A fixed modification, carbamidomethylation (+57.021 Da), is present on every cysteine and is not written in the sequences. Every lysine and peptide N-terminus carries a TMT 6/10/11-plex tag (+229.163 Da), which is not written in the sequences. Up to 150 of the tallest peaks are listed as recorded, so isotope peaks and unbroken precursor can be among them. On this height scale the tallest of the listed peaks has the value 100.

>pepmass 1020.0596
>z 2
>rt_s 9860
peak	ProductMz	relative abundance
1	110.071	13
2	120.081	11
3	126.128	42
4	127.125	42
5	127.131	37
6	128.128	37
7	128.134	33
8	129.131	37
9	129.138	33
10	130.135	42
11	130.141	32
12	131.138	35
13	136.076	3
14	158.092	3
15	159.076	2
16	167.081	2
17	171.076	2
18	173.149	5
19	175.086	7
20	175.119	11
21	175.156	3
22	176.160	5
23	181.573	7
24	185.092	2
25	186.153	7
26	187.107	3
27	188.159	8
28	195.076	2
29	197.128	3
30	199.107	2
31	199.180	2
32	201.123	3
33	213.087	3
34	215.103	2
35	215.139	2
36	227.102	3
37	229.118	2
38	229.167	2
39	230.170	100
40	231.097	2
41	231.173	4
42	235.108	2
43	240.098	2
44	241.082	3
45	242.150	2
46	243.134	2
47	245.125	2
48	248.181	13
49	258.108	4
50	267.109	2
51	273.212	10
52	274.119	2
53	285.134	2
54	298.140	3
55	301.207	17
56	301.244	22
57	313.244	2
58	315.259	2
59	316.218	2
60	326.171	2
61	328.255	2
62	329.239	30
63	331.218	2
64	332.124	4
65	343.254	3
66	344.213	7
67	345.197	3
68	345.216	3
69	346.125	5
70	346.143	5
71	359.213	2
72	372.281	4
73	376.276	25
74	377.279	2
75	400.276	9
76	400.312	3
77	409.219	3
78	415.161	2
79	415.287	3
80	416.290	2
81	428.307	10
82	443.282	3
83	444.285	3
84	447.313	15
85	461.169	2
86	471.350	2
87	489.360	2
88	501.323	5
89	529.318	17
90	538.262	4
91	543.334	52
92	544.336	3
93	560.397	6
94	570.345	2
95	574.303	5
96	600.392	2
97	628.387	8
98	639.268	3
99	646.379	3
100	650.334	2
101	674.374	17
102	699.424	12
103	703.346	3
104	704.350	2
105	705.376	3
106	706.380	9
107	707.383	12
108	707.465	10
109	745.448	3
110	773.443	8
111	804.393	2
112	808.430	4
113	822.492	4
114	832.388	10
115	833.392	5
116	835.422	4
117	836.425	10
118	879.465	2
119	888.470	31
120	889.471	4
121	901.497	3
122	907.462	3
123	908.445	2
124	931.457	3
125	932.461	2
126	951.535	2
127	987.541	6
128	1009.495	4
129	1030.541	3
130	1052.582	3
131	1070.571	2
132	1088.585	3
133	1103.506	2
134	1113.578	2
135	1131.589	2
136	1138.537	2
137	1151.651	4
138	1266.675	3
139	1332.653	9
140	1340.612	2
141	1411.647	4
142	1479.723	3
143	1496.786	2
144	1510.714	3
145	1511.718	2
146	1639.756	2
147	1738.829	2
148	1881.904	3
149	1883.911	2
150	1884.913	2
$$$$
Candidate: VVDMVDVTEDFLAK
Certainty: 99%
Competing matches: none in contention
Mass error: -0.8 ppm | Residues the ladder does not order: none
Fragment ions: 120.081 immonium F, 126.128 reporter, 127.125 reporter, 127.131 reporter, 128.128 reporter, 128.134 reporter, 129.131 reporter, 129.138 reporter, 130.135 reporter, 130.141 reporter, 131.138 reporter, 230.170 whole tag, 231.173 whole tag isotope, 301.244 a1, 329.239 b1, 346.125 int(TED), 346.143 int(VDM), 376.276 y1, 377.279 y1 isotope, 400.312 a2, 428.307 b2, 447.313 y2, 461.169 int(DMVD), 543.334 b3, 544.336 b3 isotope, 560.397 y3, 646.379 a4, 674.374 b4, 707.465 y4, 745.448 a5, 773.443 b5, 822.492 y5, 888.470 b6, 889.471 b6 isotope, 951.535 y6, 987.541 b7, 1052.582 y7, 1070.571 b8-H2O, 1088.585 b8, 1151.651 y8, 1266.675 y9, 1332.653 b10, 1479.723 b11, 1496.786 y11

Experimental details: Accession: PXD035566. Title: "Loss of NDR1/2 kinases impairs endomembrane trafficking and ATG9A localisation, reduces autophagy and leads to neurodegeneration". This one is from Mus musculus. Conditions of this sample: strain: C57BL/6J background; material: hippocampus; time: postnatal day 20; extract: total proteome (phospho-enrichment flow-through), high-pH reversed-phase fraction; tmt mix: 5 control and 5 Ndr1/2 double knockout hippocampi; fraction: high-pH fraction 4. For digestion, trypsin was used. Spectra from Orbitrap Eclipse, fragmentation method HCD.